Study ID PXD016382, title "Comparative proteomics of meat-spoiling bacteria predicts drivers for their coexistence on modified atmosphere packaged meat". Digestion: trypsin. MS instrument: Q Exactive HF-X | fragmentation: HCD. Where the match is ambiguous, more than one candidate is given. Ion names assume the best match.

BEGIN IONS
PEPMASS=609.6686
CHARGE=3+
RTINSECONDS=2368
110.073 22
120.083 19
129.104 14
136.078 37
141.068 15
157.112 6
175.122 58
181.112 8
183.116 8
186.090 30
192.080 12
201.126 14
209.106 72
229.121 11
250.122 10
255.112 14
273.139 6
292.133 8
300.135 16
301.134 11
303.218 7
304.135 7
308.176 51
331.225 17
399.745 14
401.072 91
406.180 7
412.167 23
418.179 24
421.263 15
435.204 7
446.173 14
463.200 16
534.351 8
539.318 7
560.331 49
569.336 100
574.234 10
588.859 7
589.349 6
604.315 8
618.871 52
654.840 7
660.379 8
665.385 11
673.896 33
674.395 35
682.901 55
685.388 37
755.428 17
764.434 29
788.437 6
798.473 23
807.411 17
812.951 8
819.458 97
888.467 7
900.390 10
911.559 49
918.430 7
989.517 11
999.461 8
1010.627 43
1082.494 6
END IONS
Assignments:
y(1) +R	175.12
y(2) +R	331.23
y(6)²⁺	399.75
y(9)²⁺ +PIE	569.34
y(10)²⁺ +V	618.87
y(11)²⁺ +Q	682.90
y(12)²⁺ +Y	764.43
b(3) +GGA	186.09
b(4) +N	300.14
b(5) +Y	463.20
y(1)-H2O	157.11
y(9)-H2O²⁺	560.33
y(11)-H2O²⁺	673.90
y(12)-H2O²⁺	755.43
b(5)-NH3	446.17
b(6)-NH3	574.23
a(5)	435.20
int(NYQ)	406.18
imm Y	136.08
y(11)-H2O²⁺ 13C	674.40
Matches:
1. GGANYQVPIEVRPDRR (confidence 99%)
Modifications: none
Chemical formula: C78H127N27O24
Mass error: +16.0 ppm
Explained intensity: 41%
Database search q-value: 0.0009
From protein: Small ribosomal subunit protein uS7 (rpsG, A0A1D2LJ94)
Position in protein: 81-96
Organism: Brochothrix thermosphacta